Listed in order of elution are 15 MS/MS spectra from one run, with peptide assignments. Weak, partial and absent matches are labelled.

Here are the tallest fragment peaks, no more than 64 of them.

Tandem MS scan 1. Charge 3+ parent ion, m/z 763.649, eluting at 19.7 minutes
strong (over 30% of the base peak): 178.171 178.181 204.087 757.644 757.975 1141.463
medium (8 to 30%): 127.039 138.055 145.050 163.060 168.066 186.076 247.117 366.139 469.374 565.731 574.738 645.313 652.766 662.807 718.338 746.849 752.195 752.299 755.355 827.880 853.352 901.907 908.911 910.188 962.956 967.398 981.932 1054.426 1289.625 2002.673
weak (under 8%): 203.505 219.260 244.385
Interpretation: SC[+57.0215]SSHSSSNTLSSNTSSNSDDK
Match confidence: 60%
Peak identities:
y7: 752.299
y8: 853.352
y9: 967.398
y10: 1054.426
y11: 1141.463
b11^2: 574.738
b11-H2O^2: 565.731
b13-H2O^2: 652.766
prec-H2O^3: 757.644
prec-NH3^3: 757.975

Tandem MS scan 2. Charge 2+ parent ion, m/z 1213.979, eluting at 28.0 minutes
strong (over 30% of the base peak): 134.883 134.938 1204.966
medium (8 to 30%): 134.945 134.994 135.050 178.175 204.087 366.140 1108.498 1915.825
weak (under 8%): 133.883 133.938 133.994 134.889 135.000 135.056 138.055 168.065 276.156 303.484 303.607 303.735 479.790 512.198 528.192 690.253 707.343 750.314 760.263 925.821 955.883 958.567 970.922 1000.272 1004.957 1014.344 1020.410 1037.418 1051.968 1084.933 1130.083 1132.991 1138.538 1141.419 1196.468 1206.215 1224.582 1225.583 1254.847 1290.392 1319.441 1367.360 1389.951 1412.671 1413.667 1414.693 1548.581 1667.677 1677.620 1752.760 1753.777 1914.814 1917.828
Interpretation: EEEEGGEGEEEDTKESEEEEK
Match confidence: 90%
Peak identities:
y2: 276.156
y6: 750.314
y9: 1108.498
y14: 1667.677
y17^2: 955.883
y18^2: 1020.410
y19^2: 1084.933
b7: 760.263
b12: 1319.441
b14: 1548.581
b15: 1677.620
prec-H2O^2: 1204.966

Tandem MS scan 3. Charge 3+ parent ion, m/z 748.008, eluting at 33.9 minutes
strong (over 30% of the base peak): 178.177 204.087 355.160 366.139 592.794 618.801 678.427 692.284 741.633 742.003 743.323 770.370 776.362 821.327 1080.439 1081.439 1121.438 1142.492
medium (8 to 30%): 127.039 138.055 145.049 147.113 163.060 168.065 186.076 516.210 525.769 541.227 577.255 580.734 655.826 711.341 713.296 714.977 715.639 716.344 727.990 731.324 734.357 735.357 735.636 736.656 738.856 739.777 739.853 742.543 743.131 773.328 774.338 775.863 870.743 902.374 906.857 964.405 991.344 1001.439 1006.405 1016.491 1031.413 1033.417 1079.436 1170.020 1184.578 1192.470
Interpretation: LSLQHTQQNADGQEDGESER
Match confidence: 90%
Peak identities:
y5: 577.255
y6: 692.284
y7: 821.327
y9: 1006.405
y10: 1121.438
y11: 1192.470
b9^2: 525.769
b11^2: 618.801
b13^2: 711.341
b14^2: 775.863
prec-H2O^3: 742.003
b14^2 13C: 776.362
Another precursor seems to contribute: KGAEEEEEEEDDDSEEEIK, 3+, precursor 746.97. Ions: y1 147.113, y6 734.357, b7 773.328, b8 902.374, y8 964.405, b9 1031.413, y9 1079.436

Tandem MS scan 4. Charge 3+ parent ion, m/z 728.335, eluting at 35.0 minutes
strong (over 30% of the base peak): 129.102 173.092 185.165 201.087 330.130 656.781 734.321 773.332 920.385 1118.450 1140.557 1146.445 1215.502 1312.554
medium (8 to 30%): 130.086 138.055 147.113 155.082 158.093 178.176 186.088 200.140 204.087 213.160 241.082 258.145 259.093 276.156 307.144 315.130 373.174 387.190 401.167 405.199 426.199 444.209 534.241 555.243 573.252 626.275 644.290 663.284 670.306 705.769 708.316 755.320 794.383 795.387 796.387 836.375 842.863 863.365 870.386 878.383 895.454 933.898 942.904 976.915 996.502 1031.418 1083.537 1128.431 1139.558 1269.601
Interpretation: VLEPTSTHESEHQSGAWC[+57.0215]K
Match confidence: 90%
Peak identities:
y1: 147.113
y2: 307.144
y6: 708.316
y7: 836.375
b2: 213.160
y1-H2O: 129.102
y1-NH3: 130.086
y17-H2O^2: 976.915
a2: 185.165

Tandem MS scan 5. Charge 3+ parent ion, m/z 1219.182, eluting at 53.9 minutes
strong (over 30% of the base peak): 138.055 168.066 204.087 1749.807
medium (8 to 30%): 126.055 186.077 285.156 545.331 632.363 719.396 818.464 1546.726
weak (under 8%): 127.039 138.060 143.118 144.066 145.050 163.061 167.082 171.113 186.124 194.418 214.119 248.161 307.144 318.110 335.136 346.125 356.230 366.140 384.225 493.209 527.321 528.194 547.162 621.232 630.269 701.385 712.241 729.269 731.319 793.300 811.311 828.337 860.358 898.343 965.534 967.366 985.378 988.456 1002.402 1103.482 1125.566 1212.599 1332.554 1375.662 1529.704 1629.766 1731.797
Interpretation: AVNVSEESEWTENSFQGGQEDGGDDKETHGEC[+57.0215]K
Match confidence: 90%
Peak identities:
y2: 307.144
y4: 493.209
y5: 630.269
y6: 731.319
y7: 860.358
y8: 988.456
y9: 1103.482
y12: 1332.554
b2: 171.113
b3: 285.156
b4: 384.225
a2: 143.118
a4: 356.230

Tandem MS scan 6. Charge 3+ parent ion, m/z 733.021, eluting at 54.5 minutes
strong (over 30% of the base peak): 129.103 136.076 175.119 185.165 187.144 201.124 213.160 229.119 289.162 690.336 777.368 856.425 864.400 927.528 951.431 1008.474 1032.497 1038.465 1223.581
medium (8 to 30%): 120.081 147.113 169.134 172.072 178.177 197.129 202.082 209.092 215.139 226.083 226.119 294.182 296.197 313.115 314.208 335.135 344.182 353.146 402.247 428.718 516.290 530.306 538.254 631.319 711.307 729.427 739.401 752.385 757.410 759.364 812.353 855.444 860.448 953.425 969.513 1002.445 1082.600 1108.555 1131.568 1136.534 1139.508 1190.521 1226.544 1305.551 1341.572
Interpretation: VLTLESNVDSTSSSSC[+57.0215]QINR
Match confidence: 99%
Peak identities:
y1: 175.119
y2: 289.162
y3: 402.247
y4: 530.306
y5: 690.336
y6: 777.368
y7: 864.400
y8: 951.431
y9: 1038.465
y10: 1139.508
y11: 1226.544
y12: 1341.572
b2: 213.160
b3: 314.208
b7: 757.410
y6-H2O: 759.364
y15-H2O^2: 812.353
b3-H2O: 296.197
b7-H2O: 739.401
a2: 185.165
internal LT-CO: 187.144
internal LT-H2O: 197.129
internal SN: 202.082
internal LT: 215.139
internal TLE: 344.182

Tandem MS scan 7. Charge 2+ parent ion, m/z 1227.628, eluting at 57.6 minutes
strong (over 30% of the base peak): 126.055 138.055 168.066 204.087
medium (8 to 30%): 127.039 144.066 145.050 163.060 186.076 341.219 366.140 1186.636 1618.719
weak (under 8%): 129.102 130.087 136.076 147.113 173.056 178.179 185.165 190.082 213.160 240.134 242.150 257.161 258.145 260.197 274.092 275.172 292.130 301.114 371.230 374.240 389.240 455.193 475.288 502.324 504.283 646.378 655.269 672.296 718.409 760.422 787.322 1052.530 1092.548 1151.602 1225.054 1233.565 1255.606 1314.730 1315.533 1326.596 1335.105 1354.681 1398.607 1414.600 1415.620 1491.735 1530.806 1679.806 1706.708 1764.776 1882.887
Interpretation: VLQYYQESEKPEELGSVTVQK
Match confidence: 90%
Peak identities:
y1: 147.113
y2: 275.172
y3: 374.240
y4: 475.288
y7: 718.409
y11: 1186.636
y12: 1314.730
y14: 1530.806
b2: 213.160
b3: 341.219
b4: 504.283
y1-H2O: 129.102
y1-NH3: 130.087
y2-H2O: 257.161
y2-NH3: 258.145
a2: 185.165
Imm-Y: 136.076

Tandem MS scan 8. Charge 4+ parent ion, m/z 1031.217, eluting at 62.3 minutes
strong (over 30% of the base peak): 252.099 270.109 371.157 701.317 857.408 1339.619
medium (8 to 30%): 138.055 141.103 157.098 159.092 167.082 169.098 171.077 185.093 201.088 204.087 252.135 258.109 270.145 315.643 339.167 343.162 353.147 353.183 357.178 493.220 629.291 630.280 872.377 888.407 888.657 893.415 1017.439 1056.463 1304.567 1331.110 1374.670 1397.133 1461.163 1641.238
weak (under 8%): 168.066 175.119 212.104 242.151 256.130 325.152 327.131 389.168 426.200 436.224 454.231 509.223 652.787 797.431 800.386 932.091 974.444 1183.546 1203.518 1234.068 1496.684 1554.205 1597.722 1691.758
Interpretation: [+42.0106]-ASSTPSPATSSNAGADPNTTNLRPTTYDTWC[+57.0215]GVAHGC[+57.0215]TR
Match confidence: 90%
Peak identities:
y1: 175.119
y4: 493.220
y5: 630.280
y5^2: 315.643
y6: 701.317
y7: 800.386
y8: 857.408
y9: 1017.439
y9^2: 509.223
y10: 1203.518
y11: 1304.567
y11^2: 652.787
y20^2: 1183.546
y21^2: 1234.068
y23^2: 1339.619
y23^3: 893.415
y24^2: 1397.133
y26^2: 1461.163
y26^3: 974.444
y27^2: 1496.684
b2: 201.088
b4: 389.168
y23-NH3^2: 1331.110
b3-H2O: 270.109
b4-H2O: 371.157
internal PA-CO: 141.103
internal GV: 157.098
internal PS-H2O: 167.082
internal PA: 169.098
internal PS: 185.093
internal PN: 212.104
internal PAT-H2O: 252.135
internal SPA: 256.130
internal PAT: 270.145
internal DPN: 327.131
internal PSPA: 353.183
internal SPAT: 357.178
internal PSPAT: 454.231
Imm-W: 159.092

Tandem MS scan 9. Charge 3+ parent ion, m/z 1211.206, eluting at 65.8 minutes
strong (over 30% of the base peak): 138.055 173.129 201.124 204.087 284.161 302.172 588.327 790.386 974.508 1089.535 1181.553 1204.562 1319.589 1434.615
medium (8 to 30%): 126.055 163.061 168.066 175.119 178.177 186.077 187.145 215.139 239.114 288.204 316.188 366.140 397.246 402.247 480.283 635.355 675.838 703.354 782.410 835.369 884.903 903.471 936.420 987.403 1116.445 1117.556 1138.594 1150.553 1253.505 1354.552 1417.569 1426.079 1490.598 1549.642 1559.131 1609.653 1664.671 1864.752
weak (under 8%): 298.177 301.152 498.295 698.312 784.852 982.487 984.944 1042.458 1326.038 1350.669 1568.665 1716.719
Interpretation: [-17.0265]-QYTQSEIDFLLSC[+57.0215]AEADENDMFNYIDFVDR
Match confidence: 60%
Close rivals: GSSGGDSYSGPGSGGTPTSHHHHHHHHHHHHQSR at M+1 (5%)
Different peptides fit this precursor.
Peak identities, assuming the first:
y1: 175.119
y10: 1319.589
y11: 1434.615
b13: 1568.665

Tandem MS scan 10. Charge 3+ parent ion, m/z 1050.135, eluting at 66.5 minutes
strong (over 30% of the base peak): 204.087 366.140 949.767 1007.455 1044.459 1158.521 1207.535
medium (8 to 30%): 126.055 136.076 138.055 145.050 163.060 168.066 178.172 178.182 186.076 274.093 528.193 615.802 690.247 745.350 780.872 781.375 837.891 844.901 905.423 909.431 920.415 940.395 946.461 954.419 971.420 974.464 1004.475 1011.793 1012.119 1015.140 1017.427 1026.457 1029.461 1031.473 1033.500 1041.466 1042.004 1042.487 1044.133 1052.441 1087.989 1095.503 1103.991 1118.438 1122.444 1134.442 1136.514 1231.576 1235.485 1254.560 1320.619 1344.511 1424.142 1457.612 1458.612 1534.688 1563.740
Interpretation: SAPDGGDEETQEQLQDQIAESGSIEEEEK
Match confidence: 90%
Peak identities:
y8: 920.415
y9: 1007.455
y10: 1136.514
y11: 1207.535
y12: 1320.619
y18^2: 1031.473
y19^2: 1095.503
b13: 1344.511
b14: 1457.612
prec-H2O^3: 1044.133
prec-NH3^3: 1044.459
b14 13C: 1458.612

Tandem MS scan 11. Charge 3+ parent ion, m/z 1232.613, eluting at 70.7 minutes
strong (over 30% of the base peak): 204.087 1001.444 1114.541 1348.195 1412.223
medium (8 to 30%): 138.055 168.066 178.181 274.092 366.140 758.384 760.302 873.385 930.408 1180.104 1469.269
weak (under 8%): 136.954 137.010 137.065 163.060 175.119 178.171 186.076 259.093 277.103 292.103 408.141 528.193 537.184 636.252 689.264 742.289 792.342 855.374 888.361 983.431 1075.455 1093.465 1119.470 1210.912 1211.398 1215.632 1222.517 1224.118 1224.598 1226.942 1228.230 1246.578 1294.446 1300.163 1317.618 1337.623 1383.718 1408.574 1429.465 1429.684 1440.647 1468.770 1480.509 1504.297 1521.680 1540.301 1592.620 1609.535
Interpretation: EEETEAAIGAPPAAPEGPETKPVLMPLTEGPGAEGPR
Match confidence: 90%
Peak identities:
y1: 175.119
y23^2: 1180.104
y24^2: 1215.632
y27^2: 1348.195
y28^2: 1383.718
y29^2: 1412.223
y30^2: 1468.770
y31^2: 1504.297
b2: 259.093
b6: 689.264
b7: 760.302
b8: 873.385
b9: 930.408
b10: 1001.444
b14: 1337.623
b7-H2O: 742.289
b8-H2O: 855.374
b10-H2O: 983.431
prec-NH3^3: 1226.942
y30^2 13C: 1469.269

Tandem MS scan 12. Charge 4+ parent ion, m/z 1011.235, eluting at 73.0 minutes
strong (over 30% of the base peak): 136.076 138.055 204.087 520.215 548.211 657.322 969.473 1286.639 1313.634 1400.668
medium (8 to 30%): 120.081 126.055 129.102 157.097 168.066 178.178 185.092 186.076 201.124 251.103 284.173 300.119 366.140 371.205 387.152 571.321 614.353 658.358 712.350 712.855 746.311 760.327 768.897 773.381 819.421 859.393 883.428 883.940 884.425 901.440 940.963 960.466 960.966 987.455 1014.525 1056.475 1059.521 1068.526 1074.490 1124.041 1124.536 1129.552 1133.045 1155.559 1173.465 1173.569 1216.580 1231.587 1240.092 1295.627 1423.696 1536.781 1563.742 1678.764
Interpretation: [-17.0265]-QSPDHPTLGASVLHITENGPTEVDYSPSDIQDSSLSHK
Match confidence: 99%
Peak identities:
y2: 284.173
y3: 371.205
y5: 571.321
y6: 658.358
y7: 773.381
y8: 901.440
y9: 1014.525
y10: 1129.552
y11: 1216.580
y12: 1313.634
y12^2: 657.322
y13: 1400.668
y14: 1563.742
y15: 1678.764
b5: 548.211
b7: 746.311
b8: 859.393
b10: 987.455
b11: 1074.490
b13: 1286.639
b14: 1423.696
b14^2: 712.350
b15: 1536.781
b15^2: 768.897
b16^2: 819.421
b17^2: 883.940
b18^2: 940.963
b19^2: 969.473
b21^2: 1068.526
b22^2: 1133.045
b24^2: 1240.092
y1-H2O: 129.102
y8-H2O: 883.428
y12-H2O: 1295.627
b11-H2O: 1056.475
b19-H2O^2: 960.466
b19-NH3^2: 960.966
b21-H2O^2: 1059.521
b22-H2O^2: 1124.041
b22-NH3^2: 1124.536
b24-NH3^2: 1231.587
a5: 520.215
internal SP-CO: 157.097
internal SP: 185.092
internal SL: 201.124
internal YS: 251.103
internal SPD: 300.119
internal SPSD: 387.152
Imm-Y: 136.076
b14^2 13C: 712.855

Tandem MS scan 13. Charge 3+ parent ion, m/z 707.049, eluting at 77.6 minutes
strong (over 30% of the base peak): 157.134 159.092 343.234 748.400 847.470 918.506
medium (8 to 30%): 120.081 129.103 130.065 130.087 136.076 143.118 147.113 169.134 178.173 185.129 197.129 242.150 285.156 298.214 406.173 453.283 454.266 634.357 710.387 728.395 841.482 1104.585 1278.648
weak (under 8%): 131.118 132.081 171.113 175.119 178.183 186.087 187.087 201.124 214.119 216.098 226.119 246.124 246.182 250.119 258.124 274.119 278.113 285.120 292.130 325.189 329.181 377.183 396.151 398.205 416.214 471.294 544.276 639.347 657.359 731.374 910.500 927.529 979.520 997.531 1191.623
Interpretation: AIIQSGSALSSWAVNYQPVK
Match confidence: 99%
Peak identities:
y1: 147.113
y2: 246.182
y3: 343.234
y4: 471.294
y5: 634.357
y6: 748.400
y7: 847.470
y8: 918.506
y9: 1104.585
y10: 1191.623
y11: 1278.648
b2: 185.129
b3: 298.214
b7: 657.359
b8: 728.395
b9: 841.482
y1-H2O: 129.103
y1-NH3: 130.087
y4-H2O: 453.283
y4-NH3: 454.266
y6-NH3: 731.374
b7-H2O: 639.347
b8-H2O: 710.387
b10-H2O: 910.500
b11-H2O: 997.531
a2: 157.134
internal AV-CO: 143.118
internal PV-CO: 169.134
internal AV: 171.113
internal PV: 197.129
internal LS: 201.124
internal VN: 214.119
internal QS: 216.098
internal QP: 226.119
internal IQ: 242.150
internal SW-CO: 246.124
internal NY-CO: 250.119
internal WA: 258.124
internal SW: 274.119
internal NY: 278.113
internal AVN: 285.156
internal YQ: 292.130
internal QPV: 325.189
internal IQS: 329.181
internal VNY: 377.183
internal NYQ: 406.173
Imm-Y: 136.076
Imm-W: 159.092

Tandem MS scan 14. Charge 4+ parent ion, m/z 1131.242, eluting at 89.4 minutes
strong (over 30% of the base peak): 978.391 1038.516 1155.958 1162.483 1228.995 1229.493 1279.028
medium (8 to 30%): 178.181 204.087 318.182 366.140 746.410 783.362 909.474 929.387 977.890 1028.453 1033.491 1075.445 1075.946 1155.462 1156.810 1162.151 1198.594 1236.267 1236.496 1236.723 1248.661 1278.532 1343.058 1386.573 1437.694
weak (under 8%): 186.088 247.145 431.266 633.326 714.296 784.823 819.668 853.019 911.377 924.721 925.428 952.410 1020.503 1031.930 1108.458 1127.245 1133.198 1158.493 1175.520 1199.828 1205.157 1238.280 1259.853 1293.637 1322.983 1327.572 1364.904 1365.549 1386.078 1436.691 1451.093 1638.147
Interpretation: FVAISDLYEPIDDGSESQVFC[+57.0215]SC[+57.0215]SYDATTHFETTC[+57.0215]NDIK
Match confidence: 90%
Peak identities:
y17^2: 1031.930
y18^2: 1075.445
y19^2: 1155.462
y20^2: 1228.995
y20^3: 819.668
y21^2: 1278.532
y23^2: 1386.078
y30^3: 1162.151
y31^3: 1205.157
b2: 247.145
b3: 318.182
b4: 431.266
b6: 633.326
b7: 746.410
b8: 909.474
b9: 1038.516
b11: 1248.661
b9-H2O: 1020.503
y18^2 13C: 1075.946
y19^2 13C: 1155.958
y30^3 13C: 1162.483
y20^2 13C: 1229.493
y21^2 13C: 1279.028
y23^2 13C: 1386.573

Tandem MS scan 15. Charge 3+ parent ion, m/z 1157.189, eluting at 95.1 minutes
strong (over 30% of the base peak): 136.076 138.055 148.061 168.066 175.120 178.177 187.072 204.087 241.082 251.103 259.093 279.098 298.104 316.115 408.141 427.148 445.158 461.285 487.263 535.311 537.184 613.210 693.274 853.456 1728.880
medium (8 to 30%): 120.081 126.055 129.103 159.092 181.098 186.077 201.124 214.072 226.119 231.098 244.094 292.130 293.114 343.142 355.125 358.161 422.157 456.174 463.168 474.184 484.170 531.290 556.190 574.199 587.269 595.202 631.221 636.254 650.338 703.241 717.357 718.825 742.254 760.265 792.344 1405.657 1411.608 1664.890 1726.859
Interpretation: ADYQAVDDEIEANIEEIDANEEDIDDGFRR
Match confidence: 60%
Peak identities:
y1: 175.120
y4: 535.311
y5: 650.338
y12^2: 718.825
y24^2: 1411.608
b2: 187.072
Imm-F: 120.081
Imm-Y: 136.076

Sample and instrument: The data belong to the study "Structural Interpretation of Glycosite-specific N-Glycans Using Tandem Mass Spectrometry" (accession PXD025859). Experimental condition: organism: Mus musculus; material: brain; treatment: hexosaminidase. The protease used was trypsin. These are HCD spectra acquired on Orbitrap Fusion Lumos.